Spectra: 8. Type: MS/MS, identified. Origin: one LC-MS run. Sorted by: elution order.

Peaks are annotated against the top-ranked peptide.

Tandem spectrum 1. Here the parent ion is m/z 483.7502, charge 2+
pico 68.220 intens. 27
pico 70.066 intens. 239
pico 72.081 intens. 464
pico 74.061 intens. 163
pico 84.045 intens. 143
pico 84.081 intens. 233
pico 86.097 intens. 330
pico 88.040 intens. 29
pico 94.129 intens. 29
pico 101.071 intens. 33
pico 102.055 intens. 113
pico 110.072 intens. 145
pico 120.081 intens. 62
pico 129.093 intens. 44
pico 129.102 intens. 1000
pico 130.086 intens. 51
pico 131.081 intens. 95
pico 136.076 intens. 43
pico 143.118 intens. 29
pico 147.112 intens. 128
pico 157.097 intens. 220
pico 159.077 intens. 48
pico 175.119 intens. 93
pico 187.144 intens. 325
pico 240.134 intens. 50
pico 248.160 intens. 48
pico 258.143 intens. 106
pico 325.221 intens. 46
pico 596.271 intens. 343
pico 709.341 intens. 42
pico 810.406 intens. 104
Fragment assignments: {"72.081": "imm V", "74.061": "imm T", "84.081": "imm K-NH3", "86.097": "imm L/I", "129.102": "a2", "130.086": "y1-NH3", "147.112": "y1", "157.097": "b2", "240.134": "b3-H2O", "248.160": "y2", "258.143": "b3", "596.271": "y5", "709.341": "y6", "810.406": "y7"}
Candidate: GVTISC(cam)TTK [firm]
Chemical formula: C39H71N11O15S | Precursor mass error: +0.7 ppm | Backbone bonds with an ion: 5 of 8 | Protein's organism: Phaeocystis antarctica | Neutral mass: 965.486 Da

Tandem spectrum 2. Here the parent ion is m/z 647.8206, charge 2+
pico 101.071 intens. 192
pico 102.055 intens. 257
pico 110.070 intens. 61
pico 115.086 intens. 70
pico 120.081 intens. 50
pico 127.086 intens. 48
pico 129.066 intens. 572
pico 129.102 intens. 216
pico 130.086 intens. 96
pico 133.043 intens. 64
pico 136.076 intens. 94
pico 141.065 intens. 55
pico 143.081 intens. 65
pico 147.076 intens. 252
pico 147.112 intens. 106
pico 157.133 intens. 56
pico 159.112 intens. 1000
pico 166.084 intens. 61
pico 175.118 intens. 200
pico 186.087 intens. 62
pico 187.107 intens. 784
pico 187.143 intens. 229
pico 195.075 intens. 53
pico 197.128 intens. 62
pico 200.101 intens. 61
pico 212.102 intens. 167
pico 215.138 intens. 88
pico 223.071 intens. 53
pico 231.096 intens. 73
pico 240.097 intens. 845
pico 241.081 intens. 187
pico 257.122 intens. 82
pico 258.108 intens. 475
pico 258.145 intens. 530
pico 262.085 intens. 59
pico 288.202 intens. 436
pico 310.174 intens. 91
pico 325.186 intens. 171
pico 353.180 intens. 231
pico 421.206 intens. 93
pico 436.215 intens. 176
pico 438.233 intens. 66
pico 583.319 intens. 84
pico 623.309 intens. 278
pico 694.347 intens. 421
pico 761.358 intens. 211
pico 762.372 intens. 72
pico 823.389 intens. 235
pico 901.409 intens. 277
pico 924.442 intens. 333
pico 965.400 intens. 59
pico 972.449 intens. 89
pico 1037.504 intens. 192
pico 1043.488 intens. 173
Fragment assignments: {"101.071": "imm Q", "102.055": "a1", "129.102": "y1-H2O", "130.086": "y1-NH3", "136.076": "imm Y", "147.112": "y1", "240.097": "b2-H2O", "241.081": "b2-NH3", "257.122": "AGQ internal", "258.108": "b2", "310.174": "y2", "353.180": "b3-H2O", "421.206": "y3-NH3", "438.233": "y3", "623.309": "y5", "694.347": "y6", "823.389": "y7", "924.442": "y8"}
Candidate: EQLTEAGQQYK [good]
Chemical formula: C55H87N15O21 | Precursor mass error: +5.1 ppm | Backbone bonds with an ion: 8 of 10 | Protein's organism: Phaeocystis antarctica | Neutral mass: 1293.627 Da

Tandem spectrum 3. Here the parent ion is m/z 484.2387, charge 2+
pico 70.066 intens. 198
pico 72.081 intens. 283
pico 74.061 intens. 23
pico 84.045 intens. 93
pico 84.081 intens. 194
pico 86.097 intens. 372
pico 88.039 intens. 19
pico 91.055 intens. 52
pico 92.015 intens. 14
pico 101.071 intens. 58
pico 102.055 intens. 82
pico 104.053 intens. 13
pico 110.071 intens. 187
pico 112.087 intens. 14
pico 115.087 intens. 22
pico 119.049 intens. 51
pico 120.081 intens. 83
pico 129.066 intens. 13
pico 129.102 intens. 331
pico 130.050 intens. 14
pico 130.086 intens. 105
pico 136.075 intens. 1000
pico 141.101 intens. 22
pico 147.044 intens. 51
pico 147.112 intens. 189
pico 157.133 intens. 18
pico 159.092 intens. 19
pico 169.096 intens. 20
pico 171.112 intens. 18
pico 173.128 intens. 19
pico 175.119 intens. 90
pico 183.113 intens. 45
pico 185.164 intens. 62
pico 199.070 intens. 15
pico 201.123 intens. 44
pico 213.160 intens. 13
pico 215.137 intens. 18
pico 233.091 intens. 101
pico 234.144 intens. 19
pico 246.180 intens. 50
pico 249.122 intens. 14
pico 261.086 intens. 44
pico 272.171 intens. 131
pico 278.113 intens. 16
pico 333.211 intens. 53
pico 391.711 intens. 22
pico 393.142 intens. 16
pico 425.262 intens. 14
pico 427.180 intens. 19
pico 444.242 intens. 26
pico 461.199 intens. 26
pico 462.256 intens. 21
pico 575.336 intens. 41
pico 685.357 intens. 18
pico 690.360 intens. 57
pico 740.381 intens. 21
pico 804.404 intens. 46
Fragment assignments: {"72.081": "imm V", "84.045": "imm E-H2O", "84.081": "imm K-NH3", "86.097": "imm L/I", "88.039": "imm D", "102.055": "imm E", "129.102": "y1-H2O", "130.086": "y1-NH3", "136.075": "imm Y", "147.112": "y1", "246.180": "y2", "261.086": "b2-NH3", "278.113": "b2", "333.211": "y3", "393.142": "b3", "444.242": "y4-H2O", "462.256": "y4", "575.336": "y5", "690.360": "y6", "804.404": "y7"}
Candidate: YNDLESVK [firm]
Chemical formula: C42H66N10O16 | Precursor mass error: -3.1 ppm | Backbone bonds with an ion: 7 of 7 | Protein's organism: Phaeocystis antarctica | Neutral mass: 966.463 Da

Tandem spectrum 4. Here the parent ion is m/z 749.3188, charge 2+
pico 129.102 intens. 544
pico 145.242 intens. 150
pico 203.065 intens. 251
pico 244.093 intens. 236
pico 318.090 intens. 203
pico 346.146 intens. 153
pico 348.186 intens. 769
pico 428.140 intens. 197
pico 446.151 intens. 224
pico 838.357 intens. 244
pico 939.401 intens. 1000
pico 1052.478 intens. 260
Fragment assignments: {"129.102": "y1-H2O", "203.065": "b2", "244.093": "DGA internal", "318.090": "b3", "348.186": "y3", "428.140": "b5-H2O", "446.151": "b5", "838.357": "y7", "939.401": "y8", "1052.478": "y9"}
Candidate: SDDGALTC(cam)AC(cam)VSNK [good]
Chemical formula: C57H96N18O25S2 | Precursor mass error: -0.3 ppm | Backbone bonds with an ion: 6 of 13 | Protein's organism: Phaeocystis antarctica | Neutral mass: 1496.623 Da

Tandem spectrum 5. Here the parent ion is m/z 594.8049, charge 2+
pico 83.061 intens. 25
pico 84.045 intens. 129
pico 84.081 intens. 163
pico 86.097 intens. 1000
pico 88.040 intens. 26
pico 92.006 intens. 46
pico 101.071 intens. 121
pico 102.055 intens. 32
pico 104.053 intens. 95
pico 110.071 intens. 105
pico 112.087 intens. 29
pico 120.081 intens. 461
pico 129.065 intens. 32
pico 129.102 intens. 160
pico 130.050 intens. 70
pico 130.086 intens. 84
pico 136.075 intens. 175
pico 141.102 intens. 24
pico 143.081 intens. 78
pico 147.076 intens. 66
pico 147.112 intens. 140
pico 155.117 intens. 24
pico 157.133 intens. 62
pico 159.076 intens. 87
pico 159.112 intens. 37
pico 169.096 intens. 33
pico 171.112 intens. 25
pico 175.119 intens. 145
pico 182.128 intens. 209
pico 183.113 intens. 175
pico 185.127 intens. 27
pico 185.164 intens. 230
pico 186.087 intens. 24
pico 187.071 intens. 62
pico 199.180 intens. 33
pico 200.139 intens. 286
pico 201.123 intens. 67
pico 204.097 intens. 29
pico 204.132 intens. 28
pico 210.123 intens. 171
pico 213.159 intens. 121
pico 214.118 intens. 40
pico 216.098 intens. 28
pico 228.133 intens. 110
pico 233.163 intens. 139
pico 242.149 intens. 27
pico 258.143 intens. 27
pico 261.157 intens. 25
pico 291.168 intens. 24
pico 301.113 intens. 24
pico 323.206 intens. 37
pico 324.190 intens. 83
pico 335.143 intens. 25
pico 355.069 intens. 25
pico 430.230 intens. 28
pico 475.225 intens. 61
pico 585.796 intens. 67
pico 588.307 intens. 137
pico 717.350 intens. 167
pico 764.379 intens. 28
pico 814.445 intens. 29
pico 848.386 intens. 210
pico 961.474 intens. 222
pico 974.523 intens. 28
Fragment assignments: {"84.045": "imm E-H2O", "86.097": "imm L/I", "101.071": "a1", "102.055": "imm E", "104.053": "imm M", "112.087": "imm R-NH3", "159.076": "GE-CO internal", "175.119": "y1", "185.164": "VI-CO internal", "187.071": "GE internal", "200.139": "a2", "210.123": "b2-H2O", "213.159": "VI internal", "228.133": "b2", "301.113": "NGE internal", "323.206": "b3-H2O", "324.190": "b3-NH3", "475.225": "y4", "585.796": "parent-H2O(2+)", "588.307": "y5", "717.350": "y6", "848.386": "y7", "961.474": "y8"}
Candidate: QVIMELNGER [firm]
Chemical formula: C49H85N15O17S | Precursor mass error: -1.4 ppm | Backbone bonds with an ion: 6 of 9 | Neutral mass: 1187.595 Da

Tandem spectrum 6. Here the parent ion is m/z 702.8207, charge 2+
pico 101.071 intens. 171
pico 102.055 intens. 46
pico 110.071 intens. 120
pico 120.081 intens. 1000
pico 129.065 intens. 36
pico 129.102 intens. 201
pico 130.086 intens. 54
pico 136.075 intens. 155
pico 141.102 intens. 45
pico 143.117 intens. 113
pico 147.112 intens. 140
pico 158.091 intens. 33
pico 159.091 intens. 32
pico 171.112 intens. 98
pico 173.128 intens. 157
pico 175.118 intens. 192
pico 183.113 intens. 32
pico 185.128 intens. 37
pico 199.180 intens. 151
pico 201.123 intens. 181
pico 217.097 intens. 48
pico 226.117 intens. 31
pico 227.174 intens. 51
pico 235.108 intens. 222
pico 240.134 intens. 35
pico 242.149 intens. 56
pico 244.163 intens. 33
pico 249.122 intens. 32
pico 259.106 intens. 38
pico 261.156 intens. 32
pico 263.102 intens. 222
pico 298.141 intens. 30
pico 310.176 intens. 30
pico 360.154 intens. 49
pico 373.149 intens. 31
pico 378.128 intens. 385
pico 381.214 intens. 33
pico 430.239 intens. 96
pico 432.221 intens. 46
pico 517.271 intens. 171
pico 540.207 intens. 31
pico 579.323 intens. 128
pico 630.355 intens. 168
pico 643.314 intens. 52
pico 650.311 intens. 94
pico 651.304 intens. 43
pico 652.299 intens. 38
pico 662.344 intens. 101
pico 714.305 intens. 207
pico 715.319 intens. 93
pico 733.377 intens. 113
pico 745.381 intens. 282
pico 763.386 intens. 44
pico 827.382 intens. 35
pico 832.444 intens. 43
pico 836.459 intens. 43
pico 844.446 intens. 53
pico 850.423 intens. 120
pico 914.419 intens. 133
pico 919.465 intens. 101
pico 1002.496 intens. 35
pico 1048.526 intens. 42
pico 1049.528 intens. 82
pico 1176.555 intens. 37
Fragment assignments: {"102.055": "imm E", "120.081": "imm F", "129.102": "y1-H2O", "130.086": "y1-NH3", "136.075": "imm Y", "147.112": "y1", "235.108": "a2", "263.102": "b2", "310.176": "y2", "378.128": "b3", "381.214": "y3", "650.311": "y6-CH4SO", "714.305": "y6", "827.382": "y7", "850.423": "y8-CH4SO", "914.419": "y8"}
Candidate: FDDLSLGEM(ox)AYK [firm]
Chemical formula: C62H93N13O22S | Precursor mass error: -0.7 ppm | Backbone bonds with an ion: 8 of 11 | Protein's organism: Phaeocystis antarctica | Neutral mass: 1403.627 Da

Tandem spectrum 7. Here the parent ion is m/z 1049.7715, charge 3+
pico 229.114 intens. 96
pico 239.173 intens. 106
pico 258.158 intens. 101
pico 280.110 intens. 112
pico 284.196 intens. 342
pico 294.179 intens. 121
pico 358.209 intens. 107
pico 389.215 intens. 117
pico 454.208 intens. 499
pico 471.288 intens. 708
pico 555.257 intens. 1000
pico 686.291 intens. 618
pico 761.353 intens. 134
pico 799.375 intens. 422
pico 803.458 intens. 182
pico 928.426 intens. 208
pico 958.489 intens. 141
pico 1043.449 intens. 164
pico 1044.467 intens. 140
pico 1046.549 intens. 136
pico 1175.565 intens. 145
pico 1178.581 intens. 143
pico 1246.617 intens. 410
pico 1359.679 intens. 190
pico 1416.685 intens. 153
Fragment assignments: {"284.196": "b3", "294.179": "y2", "389.215": "AIFG internal", "454.208": "y3", "555.257": "y4", "686.291": "y5", "799.375": "y6", "928.426": "y7", "958.489": "b10", "1043.449": "y8", "1178.581": "b12"}
Candidate: VAIFGLGDQGGYGDNFC(cam)DAM(ox)DELMTC(cam)FK [good]
Chemical formula: C135H199N33O46S4 | Precursor mass error: -6.4 ppm | Backbone bonds with an ion: 10 of 27 | Protein's organism: Phaeocystis antarctica | Neutral mass: 3146.293 Da

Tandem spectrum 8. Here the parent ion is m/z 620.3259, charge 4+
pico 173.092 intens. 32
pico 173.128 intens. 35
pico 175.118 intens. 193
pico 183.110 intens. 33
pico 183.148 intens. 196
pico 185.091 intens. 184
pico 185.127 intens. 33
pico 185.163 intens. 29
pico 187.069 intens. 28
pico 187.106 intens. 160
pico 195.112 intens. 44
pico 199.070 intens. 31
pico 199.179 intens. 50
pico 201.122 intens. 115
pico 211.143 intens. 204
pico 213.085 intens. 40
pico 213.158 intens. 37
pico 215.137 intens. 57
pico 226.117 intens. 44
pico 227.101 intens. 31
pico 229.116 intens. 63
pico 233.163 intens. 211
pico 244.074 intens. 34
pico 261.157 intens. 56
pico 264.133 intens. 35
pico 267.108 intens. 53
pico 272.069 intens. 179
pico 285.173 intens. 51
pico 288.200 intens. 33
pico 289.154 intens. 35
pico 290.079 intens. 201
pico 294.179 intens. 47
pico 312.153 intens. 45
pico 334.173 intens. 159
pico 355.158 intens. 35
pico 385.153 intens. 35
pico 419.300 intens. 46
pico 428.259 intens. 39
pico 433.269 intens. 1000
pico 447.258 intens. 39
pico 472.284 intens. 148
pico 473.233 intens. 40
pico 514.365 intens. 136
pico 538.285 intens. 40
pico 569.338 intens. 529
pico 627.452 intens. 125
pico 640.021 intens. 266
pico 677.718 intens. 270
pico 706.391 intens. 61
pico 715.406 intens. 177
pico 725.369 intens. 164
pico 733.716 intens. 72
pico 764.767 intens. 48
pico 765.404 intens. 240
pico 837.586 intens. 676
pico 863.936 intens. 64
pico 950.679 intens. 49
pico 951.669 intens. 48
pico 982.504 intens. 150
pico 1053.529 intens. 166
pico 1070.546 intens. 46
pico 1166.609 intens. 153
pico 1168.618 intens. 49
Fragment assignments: {"175.118": "y1", "185.091": "b2", "264.133": "b3-H2O", "285.173": "y5(2+)", "288.200": "y2", "355.158": "PQE internal", "472.284": "y4", "473.233": "PLFD internal", "569.338": "y5", "706.391": "y6", "725.369": "y12(2+)", "765.404": "y19(3+)", "982.504": "y8"}
Candidate: SPPPLFDFKPQELFEHPPSIR [good]
Chemical formula: C118H172N28O31 | Precursor mass error: +0.1 ppm | Backbone bonds with an ion: 8 of 20 | Protein's organism: Phaeocystis antarctica | Neutral mass: 2477.274 Da

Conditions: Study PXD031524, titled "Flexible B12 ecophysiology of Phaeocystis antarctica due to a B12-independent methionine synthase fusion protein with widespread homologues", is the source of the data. This sample is of Phaeocystis antarctica origin. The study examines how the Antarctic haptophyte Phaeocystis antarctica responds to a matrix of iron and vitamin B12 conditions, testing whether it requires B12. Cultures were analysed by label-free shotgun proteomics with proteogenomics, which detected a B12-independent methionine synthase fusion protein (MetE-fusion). Proteolysis: trypsin. Which instrument? Q Exactive.